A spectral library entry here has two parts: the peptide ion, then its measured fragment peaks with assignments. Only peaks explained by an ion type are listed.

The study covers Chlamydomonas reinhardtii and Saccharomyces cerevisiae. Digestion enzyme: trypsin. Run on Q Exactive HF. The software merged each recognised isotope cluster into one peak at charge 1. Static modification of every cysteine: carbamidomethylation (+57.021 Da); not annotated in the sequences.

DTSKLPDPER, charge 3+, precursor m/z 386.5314
	(84.04 4) "E-H2O immonium"
	(84.08 17) "K-NH3 immonium"
	(86.10 35) "L/I immonium"
	(88.04 8) "a1"
	(102.05 3) "E immonium"
	(112.09 4) "R-NH3 immonium"
	(129.11 3) "R immonium"
	(158.09 2) "y1-NH3"
	(175.12 51) "y1"
	(189.09 25) "a2"
	(201.11 6) "y3^2+"
	(217.08 7) "b2"
	(307.15 5) "y5^2+"
	(311.21 8) "int SKL-H2O"
	(329.22 12) "int SKL"
	(401.21 100) "y3"
	(545.30 6) "b5"
	(613.29 32) "y5"
	(726.38 7) "y6"
Match confidence: 98%

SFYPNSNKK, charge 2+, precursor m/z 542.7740
	(84.08 12) "K-NH3 immonium"
	(87.06 3) "N immonium"
	(120.08 10) "F immonium"
	(129.10 25) "y1-H2O"
	(130.09 7) "y1-NH3"
	(136.08 89) "Y immonium"
	(147.11 13) "y1"
	(202.08 1) "int NS"
	(207.11 83) "a2"
	(212.10 3) "int PN"
	(235.11 45) "b2"
	(275.21 2) "y2"
	(330.17 2) "int SNK"
	(398.17 2) "b3"
	(413.18 4) "int PNSN"
	(476.28 6) "y4"
	(590.33 9) "y5"
	(669.37 2) "y6-H2O"
	(670.35 7) "y6-NH3"
	(687.38 100) "y6"
	(850.44 33) "y7"
Match confidence: 99%

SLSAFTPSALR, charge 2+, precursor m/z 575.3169
	(86.10 100) "L/I immonium"
	(120.08 51) "F immonium"
	(158.09 5) "y1-NH3"
	(173.13 73) "a2"
	(175.12 29) "y1"
	(183.11 4) "b2-H2O"
	(201.12 39) "b2"
	(270.14 12) "b3-H2O"
	(272.16 11) "y5^2+"
	(288.15 6) "b3"
	(341.18 6) "b4-H2O"
	(543.32 34) "y5"
	(644.38 16) "y6"
	(791.44 37) "y7"
	(862.48 10) "y8"
	(949.51 36) "y9"
Match confidence: 99%

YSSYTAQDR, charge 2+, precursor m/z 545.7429
	(84.05 5) "Q-NH3 immonium"
	(88.04 3) "D immonium"
	(101.07 10) "Q immonium"
	(112.09 5) "R-NH3 immonium"
	(136.08 100) "Y immonium"
	(158.09 5) "y1-NH3"
	(175.12 52) "y1"
	(223.11 47) "a2"
	(233.09 12) "b2-H2O"
	(251.10 18) "b2"
	(320.12 13) "b3-H2O"
	(418.20 12) "y3"
	(420.69 3) "y7^2+"
	(590.29 36) "y5"
	(753.35 17) "y6"
	(822.38 16) "y7-H2O"
	(840.38 53) "y7"
	(927.41 26) "y8"
Match confidence: 99%

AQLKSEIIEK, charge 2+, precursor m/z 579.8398
	(84.04 7) "E-H2O immonium"
	(84.08 38) "K-NH3 immonium"
	(86.10 68) "L/I immonium"
	(101.07 7) "Q immonium"
	(102.06 11) "E immonium"
	(129.10 91) "y1-H2O"
	(130.09 45) "y1-NH3"
	(147.11 75) "y1"
	(172.11 6) "a2"
	(183.08 26) "b2-NH3"
	(200.10 100) "b2"
	(215.14 4) "int EI-CO"
	(242.19 16) "int LK"
	(243.13 5) "int EI"
	(258.15 40) "y2-H2O"
	(276.15 28) "y2"
	(313.19 13) "b3"
	(330.17 13) "int SEI"
	(389.24 11) "y3"
	(443.25 5) "int SEII"
	(458.26 8) "int LKSE"
	(502.32 6) "y4"
	(535.32 8) "y9-H2O^2+"
	(657.36 8) "b6"
	(700.39 8) "y6-H2O"
	(718.40 43) "y6"
	(770.44 23) "b7"
	(846.50 36) "y7"
	(883.53 5) "b8"
	(959.58 46) "y8"
	(1070.61 22) "y9-NH3"
Match confidence: 99%

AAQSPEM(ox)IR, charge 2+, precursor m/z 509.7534
	(84.04 33) "E-H2O immonium"
	(86.10 70) "L/I immonium"
	(101.07 59) "Q immonium"
	(102.06 24) "E immonium"
	(112.09 7) "R-NH3 immonium"
	(115.09 32) "a2"
	(143.08 33) "b2"
	(175.12 55) "y1"
	(271.14 10) "b3"
	(288.20 7) "y2"
	(564.28 8) "y4"
	(597.34 31) "y5-CH4SO"
	(661.33 100) "y5"
	(684.37 29) "y6-CH4SO"
	(748.36 38) "y6"
	(812.43 6) "y7-CH4SO"
	(858.41 20) "y7-H2O"
Match confidence: 99%